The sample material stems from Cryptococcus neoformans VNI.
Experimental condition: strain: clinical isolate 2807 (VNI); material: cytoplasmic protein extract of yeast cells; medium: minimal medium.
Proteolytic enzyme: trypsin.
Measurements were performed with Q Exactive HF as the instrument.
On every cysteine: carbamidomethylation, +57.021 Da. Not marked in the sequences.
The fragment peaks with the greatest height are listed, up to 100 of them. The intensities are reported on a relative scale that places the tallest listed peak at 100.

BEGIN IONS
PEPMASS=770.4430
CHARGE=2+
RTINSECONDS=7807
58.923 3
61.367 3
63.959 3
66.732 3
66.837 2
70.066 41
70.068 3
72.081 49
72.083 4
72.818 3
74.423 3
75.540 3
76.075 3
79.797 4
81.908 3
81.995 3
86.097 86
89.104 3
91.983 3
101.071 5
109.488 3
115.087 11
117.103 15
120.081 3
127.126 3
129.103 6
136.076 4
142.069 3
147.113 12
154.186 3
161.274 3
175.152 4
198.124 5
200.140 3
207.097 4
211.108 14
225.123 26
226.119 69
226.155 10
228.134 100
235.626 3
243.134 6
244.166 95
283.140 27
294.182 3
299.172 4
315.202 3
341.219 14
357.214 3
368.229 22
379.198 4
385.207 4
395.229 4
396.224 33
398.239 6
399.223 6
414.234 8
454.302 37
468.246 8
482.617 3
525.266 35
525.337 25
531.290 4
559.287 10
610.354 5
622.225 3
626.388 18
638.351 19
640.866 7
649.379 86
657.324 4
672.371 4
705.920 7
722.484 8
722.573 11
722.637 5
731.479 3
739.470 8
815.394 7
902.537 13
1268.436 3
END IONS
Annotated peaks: y1 +K = 147.113, y2 +P = 244.166, y4 +PI = 454.302, y5 +A = 525.337, y6 +T = 626.388, y7 +L = 739.470, y8 +Y = 902.537, y12^2 = 649.379, y13^2 +L = 705.920, b2 +(ac)-SL = 243.134, b4 +PQ = 468.246, b5 +G = 525.266, b6 +I = 638.351, y1-H2O = 129.103, y2-H2O = 226.155, y12-NH3^2 = 640.866, b2-H2O = 225.123, a6 = 610.354, internal-PQ-CO = 198.124, internal-PQ = 226.119, internal-PQG = 283.140, internal-QGI = 299.172, internal-LPQG = 396.224, internal-PQGIY = 559.287, internal-PQGIYL = 672.371, imm. P = 70.066, imm. L/I = 86.097, imm. Q = 101.071, imm. Y = 136.076
Ranking: {"(ac)-SLPQGIYLTAPIPK": 0.99}
Elemental formula: C73H118N16O20; Calculated monoisotopic mass: 1538.8708 Da; Bond coverage: 11 of 13; Protein match: Malate synthase (CNAG_05653, J9W232); Protein positions: 2-15; Organism: Cryptococcus neoformans; Observed mass: 1538.871 Da
Probably mixed in: VQIGLDVASSEFFK, charge 2, m/z 770.41; its peaks: b2 = 228.134, y2 = 294.182, b3 = 341.219, b4 = 398.239, y5 = 657.324, y7 = 815.394